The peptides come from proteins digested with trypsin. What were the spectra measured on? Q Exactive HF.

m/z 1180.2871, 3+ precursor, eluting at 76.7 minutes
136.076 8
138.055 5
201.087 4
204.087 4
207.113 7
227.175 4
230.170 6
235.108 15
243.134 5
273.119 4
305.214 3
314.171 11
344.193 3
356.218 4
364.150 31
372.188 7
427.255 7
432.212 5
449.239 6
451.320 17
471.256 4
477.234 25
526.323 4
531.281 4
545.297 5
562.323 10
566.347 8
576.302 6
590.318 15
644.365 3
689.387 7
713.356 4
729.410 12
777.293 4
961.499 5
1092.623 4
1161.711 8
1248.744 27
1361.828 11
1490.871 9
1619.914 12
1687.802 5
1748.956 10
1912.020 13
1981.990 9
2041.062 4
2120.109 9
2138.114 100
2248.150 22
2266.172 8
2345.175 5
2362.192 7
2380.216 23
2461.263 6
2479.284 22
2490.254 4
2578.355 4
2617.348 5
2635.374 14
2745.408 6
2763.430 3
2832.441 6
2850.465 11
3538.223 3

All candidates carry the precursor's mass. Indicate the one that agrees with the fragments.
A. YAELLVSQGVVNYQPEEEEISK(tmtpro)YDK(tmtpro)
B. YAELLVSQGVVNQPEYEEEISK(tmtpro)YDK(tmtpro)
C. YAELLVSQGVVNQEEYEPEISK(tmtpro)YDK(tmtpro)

B.

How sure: 0.99
Peaks accounted for:
ion	m/z
imm Y	136.076
internal AE	201.087
a2+	207.113
internal LL	227.175
b2+	235.108
internal EL	243.134
internal SQG	273.119
intact tag	305.214
internal AEL	314.171
internal ELL	356.218
b3+	364.150
internal VSQG	372.188
internal AELL	427.255
a4+	449.239
y1+	451.320
b4+	477.234
a5+	562.323
y2+	566.347
b5+	590.318
b6+	689.387
y3+	729.410
internal PEYEEE	777.293
b9+	961.499
y4+	1161.711
y5+	1248.744
y6+	1361.828
y7+	1490.871
y8+	1619.914
y9+	1748.956
y10+	1912.020
y11+	2041.062
y12-H2O+	2120.109
y12+	2138.114
y13-H2O+	2248.150
y13+	2266.172
y14-H2O+	2362.192
y14+	2380.216
y15-H2O+	2461.263
y15+	2479.284
y16+	2578.355
y17-H2O+	2617.348
y17+	2635.374
y18-H2O+	2745.408
y18+	2763.430
y19-H2O+	2832.441
y19+	2850.465